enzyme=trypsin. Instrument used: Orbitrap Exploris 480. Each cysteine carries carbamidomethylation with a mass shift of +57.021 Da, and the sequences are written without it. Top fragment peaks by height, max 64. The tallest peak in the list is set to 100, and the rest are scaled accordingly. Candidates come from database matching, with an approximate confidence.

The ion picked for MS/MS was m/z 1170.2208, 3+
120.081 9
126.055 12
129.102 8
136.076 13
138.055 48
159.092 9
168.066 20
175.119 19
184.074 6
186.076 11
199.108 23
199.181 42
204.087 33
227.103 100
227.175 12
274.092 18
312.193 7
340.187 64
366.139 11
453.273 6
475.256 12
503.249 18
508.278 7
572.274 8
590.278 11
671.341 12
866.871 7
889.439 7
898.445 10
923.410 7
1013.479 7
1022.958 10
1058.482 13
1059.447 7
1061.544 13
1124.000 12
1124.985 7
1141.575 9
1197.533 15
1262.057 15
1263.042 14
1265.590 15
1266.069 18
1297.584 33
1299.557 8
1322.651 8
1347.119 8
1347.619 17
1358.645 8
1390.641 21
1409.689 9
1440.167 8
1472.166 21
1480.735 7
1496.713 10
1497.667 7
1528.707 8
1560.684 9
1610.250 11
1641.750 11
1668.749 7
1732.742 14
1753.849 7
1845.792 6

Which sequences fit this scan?
* LIPEIYSVAEFMAAQLGDCSGDKDNTFM(ox)TLR 99%

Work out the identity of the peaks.
120.081	imm(F)
136.076	imm(Y)
175.119	y1+
199.181	a2+
227.175	b2+
340.187	int(IPE)
453.273	b4+
503.249	int(PEIY)
866.871	y15++
898.445	y7+
923.410	y16++
1013.479	y8+
1022.958	y18++
1058.482	y19++
1124.000	y20++
1141.575	y9+
1197.533	y21++
1262.057	y22++
1297.584	y23++
1347.119	y24++
1347.619	y24++ isotope
1390.641	y25++
1440.167	y26-CH4SO++
1472.166	y26++
1528.707	y27++
1560.684	y13+
1641.750	y29++
1732.742	y15+
1845.792	y16+
Probable co-eluting peptide: DSATLVCLASGGFPSTWSLGWK [z=2] - y9+ 1061.544, y12+ 1322.651, y13+ 1409.689, y14+ 1480.735, y16+ 1753.849